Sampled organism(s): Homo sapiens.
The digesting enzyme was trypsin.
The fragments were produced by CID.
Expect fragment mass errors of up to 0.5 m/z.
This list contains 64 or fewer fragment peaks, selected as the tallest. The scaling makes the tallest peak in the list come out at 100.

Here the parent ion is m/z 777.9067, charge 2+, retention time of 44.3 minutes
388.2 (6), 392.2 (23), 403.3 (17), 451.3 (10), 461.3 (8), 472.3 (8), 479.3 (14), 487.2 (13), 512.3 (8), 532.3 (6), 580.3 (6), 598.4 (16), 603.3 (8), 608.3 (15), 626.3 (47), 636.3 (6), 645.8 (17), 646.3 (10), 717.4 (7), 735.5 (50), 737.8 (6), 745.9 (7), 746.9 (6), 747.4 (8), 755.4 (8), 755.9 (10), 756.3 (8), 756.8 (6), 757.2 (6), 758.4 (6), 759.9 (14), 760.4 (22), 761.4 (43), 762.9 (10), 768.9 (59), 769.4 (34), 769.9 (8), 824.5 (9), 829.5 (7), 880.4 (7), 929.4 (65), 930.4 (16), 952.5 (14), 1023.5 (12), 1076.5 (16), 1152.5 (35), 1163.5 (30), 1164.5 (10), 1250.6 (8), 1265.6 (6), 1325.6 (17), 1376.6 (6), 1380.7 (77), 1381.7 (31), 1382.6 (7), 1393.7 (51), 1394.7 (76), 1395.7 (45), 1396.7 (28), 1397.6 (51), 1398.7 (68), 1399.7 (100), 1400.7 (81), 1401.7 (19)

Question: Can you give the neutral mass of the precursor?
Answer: Computed: 1553.799 Da. Method: (m/z − 1.00728) × 2.

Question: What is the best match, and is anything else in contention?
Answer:
1. (tmtpro)-SSFPTQAELDR 99%

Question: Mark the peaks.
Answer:
b1 392.2
y3 403.3
a2 451.3
b2-H2O 461.3
b2 479.3
y4 532.3
a3 598.4
y5 603.3
b3-H2O 608.3
b3 626.3
precursor-H2O²⁺ 768.9
b5 824.5
y8 929.4
y8 iso1 930.4
b6 952.5
b7 1023.5
y9 1076.5
b8 1152.5
y10 1163.5
y10 iso1 1164.5
b9 1265.6
b10 1380.7
b10 iso1 1381.7

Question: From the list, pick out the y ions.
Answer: y3, y4, y5, y8, y9 and y10.